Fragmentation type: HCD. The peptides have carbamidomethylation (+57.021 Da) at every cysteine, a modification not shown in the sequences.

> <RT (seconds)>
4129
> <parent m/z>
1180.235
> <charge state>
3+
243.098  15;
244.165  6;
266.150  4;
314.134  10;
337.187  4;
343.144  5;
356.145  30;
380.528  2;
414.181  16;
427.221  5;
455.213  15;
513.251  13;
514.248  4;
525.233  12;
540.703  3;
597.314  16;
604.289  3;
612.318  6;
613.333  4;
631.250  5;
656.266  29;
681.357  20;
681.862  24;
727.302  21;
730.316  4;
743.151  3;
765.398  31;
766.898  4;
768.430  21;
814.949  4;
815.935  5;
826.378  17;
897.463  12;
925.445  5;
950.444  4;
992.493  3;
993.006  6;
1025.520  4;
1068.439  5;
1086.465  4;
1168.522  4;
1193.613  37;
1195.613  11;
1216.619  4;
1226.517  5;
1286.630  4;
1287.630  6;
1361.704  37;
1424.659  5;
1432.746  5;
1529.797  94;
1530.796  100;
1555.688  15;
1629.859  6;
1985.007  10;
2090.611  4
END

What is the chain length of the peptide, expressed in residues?
The peptide is 33 residues long.

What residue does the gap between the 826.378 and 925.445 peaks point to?
Taking the difference yields 99.067, in agreement with valine (V), residue mass 99.068.

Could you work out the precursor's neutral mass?
Applying (m/z − 1.00728) × 3 yields 3537.683 Da.

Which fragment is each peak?
244.17: y2 +PK
768.43: y7
897.46: y8 +E
1025.52: y9 +Q
1193.61: y11 +PA
597.31: y11++
1361.70: y13 +PA
681.36: y13++
1432.75: y14 +A
1529.80: y15 +P
765.40: y15++
814.95: y16++ +V
992.49: y19++ +PEE
243.10: b2 +(+42.01)-AE
314.13: b3 +A
525.23: b5 +PN
656.27: b6 +M
727.30: b7 +A
826.38: b8 +V
925.45: b9 +V
1168.52: b11 +NE
1424.66: b13 +QQ
1555.69: b14 +M
427.22: y4-NH3
266.15: int(PAP)
337.19: int(PAPA)
343.14: int(PNM)
356.15: int(PEE)
414.18: int(APNM)
455.21: int(PEEV)
513.25: int(PNMAV)
612.32: int(PNMAVV)
681.86: y13++ M+1
1530.80: y15 M+1

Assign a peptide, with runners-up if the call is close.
{"(+42.01)-AEAPNMAVVNEQQMPEEVPAPAPAQEPVQEAPK": 0.99}